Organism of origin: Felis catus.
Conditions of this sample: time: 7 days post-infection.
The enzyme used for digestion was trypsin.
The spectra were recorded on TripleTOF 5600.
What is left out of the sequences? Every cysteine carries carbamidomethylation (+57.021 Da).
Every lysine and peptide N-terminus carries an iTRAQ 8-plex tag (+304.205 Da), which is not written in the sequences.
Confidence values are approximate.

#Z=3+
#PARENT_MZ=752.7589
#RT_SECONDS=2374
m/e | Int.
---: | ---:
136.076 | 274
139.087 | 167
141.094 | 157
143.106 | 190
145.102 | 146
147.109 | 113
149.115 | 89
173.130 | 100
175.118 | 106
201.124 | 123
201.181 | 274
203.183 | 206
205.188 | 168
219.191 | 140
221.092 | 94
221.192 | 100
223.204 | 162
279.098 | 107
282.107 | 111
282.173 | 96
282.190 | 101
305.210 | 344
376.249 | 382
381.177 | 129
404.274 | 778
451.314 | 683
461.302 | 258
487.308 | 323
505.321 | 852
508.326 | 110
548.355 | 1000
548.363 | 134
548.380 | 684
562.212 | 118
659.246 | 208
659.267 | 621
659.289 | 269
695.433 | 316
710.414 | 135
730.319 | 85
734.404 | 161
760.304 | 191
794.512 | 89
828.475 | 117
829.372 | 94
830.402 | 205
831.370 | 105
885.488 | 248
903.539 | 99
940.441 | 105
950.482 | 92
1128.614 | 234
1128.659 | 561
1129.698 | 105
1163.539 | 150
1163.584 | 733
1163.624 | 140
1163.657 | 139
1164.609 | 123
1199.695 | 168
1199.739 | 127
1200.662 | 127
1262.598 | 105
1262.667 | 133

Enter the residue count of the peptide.
15 residues in total.

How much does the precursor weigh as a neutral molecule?
2255.255 Da. Working: subtract the proton mass 1.00728 from the m/z, then multiply by 3.

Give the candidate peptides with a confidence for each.
VTPPEGYDVVTVFPK
Assignment confidence: confident

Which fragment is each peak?
136.076 is immonium Y | 305.210 is whole tag | 404.274 is b1 | 451.314 is y1 | 487.308 is b2-H2O | 505.321 is b2 | 548.363 is y2 | 562.212 is PEGYD internal | 695.433 is y3 | 794.512 is y4 | 828.475 is b5 | 885.488 is b6 | 1163.584 is b8 | 1262.667 is b9

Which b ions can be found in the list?
b1, b2, b5, b6, b8 and b9.

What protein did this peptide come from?
PDZ and LIM domain 1 (PDLIM1, A0ABI7XWP8), residues 349 to 363.

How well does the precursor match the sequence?
Calculated m/z 752.7627 implies an error of -5.1 ppm.

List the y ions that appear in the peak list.
y1, y2, y3 and y4.